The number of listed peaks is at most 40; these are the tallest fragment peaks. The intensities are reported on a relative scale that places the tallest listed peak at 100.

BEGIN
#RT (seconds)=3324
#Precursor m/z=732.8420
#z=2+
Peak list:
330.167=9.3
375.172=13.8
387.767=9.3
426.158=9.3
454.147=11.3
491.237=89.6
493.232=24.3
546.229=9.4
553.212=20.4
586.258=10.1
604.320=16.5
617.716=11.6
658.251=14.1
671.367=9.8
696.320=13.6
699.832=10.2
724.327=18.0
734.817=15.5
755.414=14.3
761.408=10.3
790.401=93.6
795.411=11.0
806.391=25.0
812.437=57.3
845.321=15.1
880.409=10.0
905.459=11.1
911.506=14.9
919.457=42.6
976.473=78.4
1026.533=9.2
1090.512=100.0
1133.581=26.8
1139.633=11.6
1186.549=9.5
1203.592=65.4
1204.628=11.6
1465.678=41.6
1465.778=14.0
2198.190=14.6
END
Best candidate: TC[Carbamidomethyl]INGEWIGQMR
Reliability: 0.99
Molecular formula: C61H97N19O19S2
Monoisotopic mass: 1463.6650 Da
Matched intensity: 55%
Bonds covered: 7 of 11
Protein: Complement factor H (A0A8C9YDB2)
Measured neutral mass: 1463.669 Da
Fragment matches:
491.24,y4
604.32,y5
790.40,y6
919.46,y7
976.47,y8
1090.51,y9
1203.59,y10
375.17,b3
546.23,b5
1186.55,y10-NH3
658.25,b6-NH3
724.33,precursor-NH3++

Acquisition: The proteins were cleaved with trypsin. Data were collected on timsTOF Pro.